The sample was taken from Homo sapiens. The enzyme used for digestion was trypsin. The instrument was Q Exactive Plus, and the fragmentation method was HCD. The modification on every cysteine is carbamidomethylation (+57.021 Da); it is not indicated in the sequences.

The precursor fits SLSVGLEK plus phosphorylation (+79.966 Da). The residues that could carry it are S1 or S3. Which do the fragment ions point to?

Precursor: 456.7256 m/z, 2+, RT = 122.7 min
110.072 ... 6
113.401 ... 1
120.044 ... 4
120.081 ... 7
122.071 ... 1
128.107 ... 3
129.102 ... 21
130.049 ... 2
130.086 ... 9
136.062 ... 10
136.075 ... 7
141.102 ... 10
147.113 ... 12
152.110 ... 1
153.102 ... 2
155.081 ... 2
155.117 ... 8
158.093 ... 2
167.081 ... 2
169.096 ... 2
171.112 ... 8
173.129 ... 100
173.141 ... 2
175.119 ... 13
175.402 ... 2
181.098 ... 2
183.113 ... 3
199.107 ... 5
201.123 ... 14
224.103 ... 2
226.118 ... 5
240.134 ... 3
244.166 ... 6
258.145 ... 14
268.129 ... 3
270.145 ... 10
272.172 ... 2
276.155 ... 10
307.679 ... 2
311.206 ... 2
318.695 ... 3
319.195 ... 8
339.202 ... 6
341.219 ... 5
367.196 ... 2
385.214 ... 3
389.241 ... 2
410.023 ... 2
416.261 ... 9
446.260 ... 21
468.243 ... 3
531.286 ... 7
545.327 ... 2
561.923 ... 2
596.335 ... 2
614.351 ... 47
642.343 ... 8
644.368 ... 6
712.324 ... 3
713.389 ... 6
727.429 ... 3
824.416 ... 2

S3, not S1, is consistent with b2 at 201.123 and y6 at 712.324. S3 is the modified position, so the peptide reads SLS(ph)VGLEK.

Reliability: 99%
Explained peaks: 147.113 [y1]; 276.155 [y2]; 389.241 [y3]; 446.260 [y4]; 545.327 [y5]; 712.324 [y6]; 201.123 [b2]; 129.102 [y1-H2O]; 130.086 [y1-NH3]; 258.145 [y2-H2O]; 614.351 [y6-H3PO4]; 307.679 [y6-H3PO4²⁺]; 727.429 [y7-H3PO4]; 183.113 [b2-H2O]; 270.145 [b3-H3PO4]; 173.129 [a2]; 171.112 [int(GL)]